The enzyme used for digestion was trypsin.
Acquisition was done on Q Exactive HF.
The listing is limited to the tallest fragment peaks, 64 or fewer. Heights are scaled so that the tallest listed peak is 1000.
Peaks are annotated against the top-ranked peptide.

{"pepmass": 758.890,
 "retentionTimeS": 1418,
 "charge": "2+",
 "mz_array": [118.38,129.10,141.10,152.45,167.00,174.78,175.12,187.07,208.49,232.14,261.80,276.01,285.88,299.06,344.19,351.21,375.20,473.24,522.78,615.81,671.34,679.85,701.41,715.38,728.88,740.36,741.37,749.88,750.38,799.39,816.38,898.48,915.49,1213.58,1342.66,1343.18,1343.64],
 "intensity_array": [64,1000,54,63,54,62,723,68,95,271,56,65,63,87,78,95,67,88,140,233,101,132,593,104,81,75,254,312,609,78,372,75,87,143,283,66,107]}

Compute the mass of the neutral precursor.
1515.765 Da [(m/z − 1.00728) × 2].

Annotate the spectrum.
y1 +R = 175.12 | y3 +AE = 375.20 | y6 +VAR = 701.41 | y8 +VD = 915.49 | y9++ +E = 522.78 | y11++ +GE = 615.81 | y12++ +K = 679.85 | y13++ +A = 715.38 | b4 = 344.19 | b5 +E = 473.24 | b8 +EVD = 816.38 | b13 = 1342.66 | y7-NH3 = 799.39 | y8-NH3 = 898.48 | y11-NH3 = 1213.58 | y12-NH3++ = 671.34 | precursor-H2O++ = 749.88 | precursor-NH3++ = 750.38 | int. GE = 187.07

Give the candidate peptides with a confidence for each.
SAKGEEVDVARAER (0.99)

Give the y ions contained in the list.
y1, y3, y6, y8, y9, y11, y12 and y13.

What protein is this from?
N(G),N(G)-dimethylarginine dimethylaminohydrolase 1 (DDAH1, O94760), residues 32 to 45.